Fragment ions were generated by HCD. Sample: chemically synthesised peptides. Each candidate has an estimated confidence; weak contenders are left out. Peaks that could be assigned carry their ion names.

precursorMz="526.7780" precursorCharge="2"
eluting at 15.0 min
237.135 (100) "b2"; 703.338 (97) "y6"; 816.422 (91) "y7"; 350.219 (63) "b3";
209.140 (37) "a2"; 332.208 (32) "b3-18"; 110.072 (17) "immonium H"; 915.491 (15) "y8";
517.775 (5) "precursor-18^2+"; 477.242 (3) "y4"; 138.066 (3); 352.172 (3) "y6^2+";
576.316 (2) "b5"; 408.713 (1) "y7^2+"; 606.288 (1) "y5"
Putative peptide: HVIPETNSR 99%
Modified residues: none
Formula: C44H73N15O15
Precursor mass error: +0.4 ppm
Matched intensity: 99%